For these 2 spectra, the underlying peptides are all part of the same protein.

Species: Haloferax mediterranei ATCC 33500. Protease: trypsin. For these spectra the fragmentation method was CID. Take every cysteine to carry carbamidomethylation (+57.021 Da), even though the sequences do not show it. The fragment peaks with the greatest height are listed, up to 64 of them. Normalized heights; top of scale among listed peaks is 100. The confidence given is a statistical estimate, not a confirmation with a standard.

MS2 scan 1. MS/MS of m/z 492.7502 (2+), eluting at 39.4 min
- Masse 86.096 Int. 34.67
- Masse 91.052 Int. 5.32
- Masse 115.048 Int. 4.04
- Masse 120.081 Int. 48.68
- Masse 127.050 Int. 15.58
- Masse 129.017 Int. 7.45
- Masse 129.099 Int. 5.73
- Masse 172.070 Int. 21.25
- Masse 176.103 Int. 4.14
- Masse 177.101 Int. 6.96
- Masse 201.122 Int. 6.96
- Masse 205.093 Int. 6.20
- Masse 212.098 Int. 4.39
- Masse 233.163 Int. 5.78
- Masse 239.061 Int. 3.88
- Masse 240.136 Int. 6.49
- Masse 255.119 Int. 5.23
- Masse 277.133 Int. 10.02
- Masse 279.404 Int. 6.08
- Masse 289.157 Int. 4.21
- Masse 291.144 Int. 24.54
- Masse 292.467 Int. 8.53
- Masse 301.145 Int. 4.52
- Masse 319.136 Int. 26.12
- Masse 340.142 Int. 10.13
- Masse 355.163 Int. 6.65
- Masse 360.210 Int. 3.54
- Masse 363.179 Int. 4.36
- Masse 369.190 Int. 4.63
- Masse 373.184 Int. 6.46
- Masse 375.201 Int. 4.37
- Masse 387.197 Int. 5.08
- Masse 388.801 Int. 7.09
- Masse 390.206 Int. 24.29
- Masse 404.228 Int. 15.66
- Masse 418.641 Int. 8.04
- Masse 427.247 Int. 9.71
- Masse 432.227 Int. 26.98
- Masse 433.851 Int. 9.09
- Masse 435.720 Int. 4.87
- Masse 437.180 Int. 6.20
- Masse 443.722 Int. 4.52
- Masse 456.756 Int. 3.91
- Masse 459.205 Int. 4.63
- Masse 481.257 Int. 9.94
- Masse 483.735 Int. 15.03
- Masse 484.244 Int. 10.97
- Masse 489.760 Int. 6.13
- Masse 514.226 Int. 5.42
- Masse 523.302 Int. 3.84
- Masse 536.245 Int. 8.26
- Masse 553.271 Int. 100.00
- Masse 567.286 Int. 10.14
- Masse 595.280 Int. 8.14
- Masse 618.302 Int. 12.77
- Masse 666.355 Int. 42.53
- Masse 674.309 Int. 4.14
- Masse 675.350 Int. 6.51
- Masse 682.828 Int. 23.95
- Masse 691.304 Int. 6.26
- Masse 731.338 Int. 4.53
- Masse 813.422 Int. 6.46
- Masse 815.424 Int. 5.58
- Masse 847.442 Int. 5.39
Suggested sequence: GGGFLYTNR 99%
Marked peaks:
* 86.096 = L/I immonium
* 115.048 = b2
* 120.081 = F immonium
* 172.070 = b3
* 277.133 = y4²⁺
* 289.157 = y2
* 291.144 = a4
* 319.136 = b4
* 373.184 = y3-NH3
* 375.201 = internal GGFL
* 390.206 = y3
* 404.228 = a5
* 432.227 = b5
* 435.720 = y7²⁺
* 483.735 = parent-H2O²⁺
* 484.244 = parent-NH3²⁺
* 536.245 = y4-NH3
* 553.271 = y4
* 567.286 = a6
* 595.280 = b6
* 666.355 = y5
* 813.422 = y6

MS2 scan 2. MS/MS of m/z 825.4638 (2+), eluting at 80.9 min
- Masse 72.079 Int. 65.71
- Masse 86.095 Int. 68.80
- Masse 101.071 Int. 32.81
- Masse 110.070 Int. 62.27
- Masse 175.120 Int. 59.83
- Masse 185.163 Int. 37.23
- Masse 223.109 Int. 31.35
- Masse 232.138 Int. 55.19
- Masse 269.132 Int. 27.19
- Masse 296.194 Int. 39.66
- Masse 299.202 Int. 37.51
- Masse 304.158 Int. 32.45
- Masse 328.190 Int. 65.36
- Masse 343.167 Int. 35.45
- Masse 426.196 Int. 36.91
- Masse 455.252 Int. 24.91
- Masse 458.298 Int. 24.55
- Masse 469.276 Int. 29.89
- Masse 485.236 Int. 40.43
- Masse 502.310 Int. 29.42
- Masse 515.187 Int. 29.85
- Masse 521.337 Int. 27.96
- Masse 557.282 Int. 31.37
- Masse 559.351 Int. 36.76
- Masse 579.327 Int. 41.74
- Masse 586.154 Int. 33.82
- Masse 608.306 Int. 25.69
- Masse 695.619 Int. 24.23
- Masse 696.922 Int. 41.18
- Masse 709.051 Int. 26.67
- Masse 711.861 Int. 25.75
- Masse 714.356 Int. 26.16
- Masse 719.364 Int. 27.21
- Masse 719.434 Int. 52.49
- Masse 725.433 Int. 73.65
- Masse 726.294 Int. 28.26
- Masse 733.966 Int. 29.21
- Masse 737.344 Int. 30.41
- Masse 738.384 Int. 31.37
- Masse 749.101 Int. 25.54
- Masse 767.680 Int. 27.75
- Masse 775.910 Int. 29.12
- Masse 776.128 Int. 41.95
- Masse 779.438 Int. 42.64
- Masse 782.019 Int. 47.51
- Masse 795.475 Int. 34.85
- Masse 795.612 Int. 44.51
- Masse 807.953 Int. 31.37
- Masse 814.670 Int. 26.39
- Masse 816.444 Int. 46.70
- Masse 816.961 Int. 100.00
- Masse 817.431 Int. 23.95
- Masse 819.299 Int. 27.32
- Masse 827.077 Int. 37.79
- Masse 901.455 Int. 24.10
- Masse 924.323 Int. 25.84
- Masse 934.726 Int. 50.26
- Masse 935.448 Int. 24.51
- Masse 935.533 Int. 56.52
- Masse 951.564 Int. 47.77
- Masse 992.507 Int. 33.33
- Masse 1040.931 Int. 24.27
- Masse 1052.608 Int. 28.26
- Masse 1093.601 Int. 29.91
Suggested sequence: EAGGGLLTGVHVTGLLR 90%
Marked peaks:
* 72.079 = V immonium
* 86.095 = L/I immonium
* 110.070 = H immonium
* 175.120 = y1
* 458.298 = y4
* 485.236 = b6
* 559.351 = y5
* 696.922 = y14²⁺
* 725.433 = y15²⁺
* 738.384 = b9-H2O
* 795.475 = y7
* 816.444 = parent-H2O²⁺
* 816.961 = parent-NH3²⁺
* 951.564 = y9
* 992.507 = b11
* 1052.608 = y10

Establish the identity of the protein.
Flavin-dependent dehydrogenase (ydiS, I3R859).

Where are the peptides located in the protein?
EAGGGLLTGVHVTGLLR (128-144), GGGFLYTNR (231-239).

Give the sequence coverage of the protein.
They account for 26 of the protein's 554 residues (5%).